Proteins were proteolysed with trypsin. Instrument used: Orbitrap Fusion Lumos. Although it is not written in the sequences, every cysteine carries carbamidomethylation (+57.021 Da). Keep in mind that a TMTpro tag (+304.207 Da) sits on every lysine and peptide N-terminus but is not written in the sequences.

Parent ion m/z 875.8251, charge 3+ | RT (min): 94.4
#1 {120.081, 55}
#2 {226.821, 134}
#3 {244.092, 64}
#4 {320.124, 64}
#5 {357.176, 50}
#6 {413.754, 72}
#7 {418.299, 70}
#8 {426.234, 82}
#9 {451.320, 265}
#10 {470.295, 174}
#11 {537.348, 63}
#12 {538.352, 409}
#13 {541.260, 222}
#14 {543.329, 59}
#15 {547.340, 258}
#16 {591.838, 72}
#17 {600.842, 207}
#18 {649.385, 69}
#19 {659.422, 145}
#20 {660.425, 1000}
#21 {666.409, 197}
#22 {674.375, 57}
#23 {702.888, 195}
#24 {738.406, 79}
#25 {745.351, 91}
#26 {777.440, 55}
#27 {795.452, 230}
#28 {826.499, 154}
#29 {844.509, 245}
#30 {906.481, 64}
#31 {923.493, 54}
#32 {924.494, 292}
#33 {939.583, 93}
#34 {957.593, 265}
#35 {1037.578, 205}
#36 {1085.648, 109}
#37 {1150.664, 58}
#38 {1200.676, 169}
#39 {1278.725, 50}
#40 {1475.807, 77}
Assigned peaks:
451.320 y1
538.352 y2
666.409 y3
795.452 y4
924.494 y5
1037.578 y6
1150.664 y7
1278.725 y9
418.299 b1
547.340 b2
660.425 b3
844.509 b5
957.593 b6
1085.648 b7
1200.676 b8
1475.807 b11
649.385 y3-NH3
777.440 y4-H2O
906.481 y5-H2O
826.499 b5-H2O
939.583 b6-H2O
244.092 int(QD)
320.124 int(DFG)
357.176 int(LQD)
426.234 int(PSLQ)
541.260 int(PSLQD)
120.081 immonium F
Best hit: LELPSLQDFGALLEEQSK (confident)
Calculated mass: 2624.4558 Da; Bonds covered: 15 of 17; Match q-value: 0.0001; Order not shown by the fragments: P4-S5, G10-A11